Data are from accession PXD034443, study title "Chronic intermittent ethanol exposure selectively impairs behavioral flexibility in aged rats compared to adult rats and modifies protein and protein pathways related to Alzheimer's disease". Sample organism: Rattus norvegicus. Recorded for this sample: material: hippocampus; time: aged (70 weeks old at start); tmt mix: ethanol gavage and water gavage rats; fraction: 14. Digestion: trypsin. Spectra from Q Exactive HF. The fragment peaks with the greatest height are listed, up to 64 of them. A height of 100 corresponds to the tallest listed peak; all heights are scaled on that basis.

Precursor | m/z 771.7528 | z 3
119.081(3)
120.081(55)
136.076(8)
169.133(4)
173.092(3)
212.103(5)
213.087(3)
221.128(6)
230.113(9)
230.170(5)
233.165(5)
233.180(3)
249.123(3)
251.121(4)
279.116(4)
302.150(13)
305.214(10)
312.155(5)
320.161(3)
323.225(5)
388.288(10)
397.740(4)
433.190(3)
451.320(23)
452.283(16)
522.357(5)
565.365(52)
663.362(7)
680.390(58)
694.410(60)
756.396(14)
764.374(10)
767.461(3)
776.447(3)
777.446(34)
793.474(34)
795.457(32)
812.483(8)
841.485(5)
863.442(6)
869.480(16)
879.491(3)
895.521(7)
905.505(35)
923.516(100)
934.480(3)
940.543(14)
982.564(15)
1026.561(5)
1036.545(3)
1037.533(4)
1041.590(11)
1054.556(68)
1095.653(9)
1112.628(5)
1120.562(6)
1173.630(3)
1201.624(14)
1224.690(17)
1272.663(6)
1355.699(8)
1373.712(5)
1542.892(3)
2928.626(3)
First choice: (tmtpro)-FIETQMFATFIDNK(tmtpro)
Confidence: almost certain
Mods: a TMTpro tag on the N-terminus and a TMTpro tag on K14
Calculated monoisotopic mass: 2312.2372 Da
Mass error: -0.3 ppm
Intensity explained: 80%
Cleavages seen: 12 of 13
Precursor neutral mass: 2312.237 Da
Order not shown by the fragments: D12-N13
Peak annotations: y1 451.320, y3 680.390, y4 793.474, y5 940.543, y6 1041.590, y7 1112.628, b1 452.283, b2 565.365, b3 694.410, b4 795.457, b5 923.516, b6 1054.556, b7 1201.624, b8 1272.663, b9 1373.712, y3-NH3 663.362, y4-NH3 776.447, b4-H2O 777.446, b5-H2O 905.505, b6-H2O 1036.545, b6-NH3 1037.533, b9-H2O 1355.699, a4 767.461, a5 895.521, a6 1026.561, a7 1173.630, int. AT 173.092, int. TQ-H2O 212.103, int. TF-CO 221.128, int. TQ 230.113, int. TF 249.123, int. MF-CO 251.121, int. MF 279.116, int. FAT-H2O 302.150, int. FAT 320.161, F immonium 120.081, cleaved tag 305.214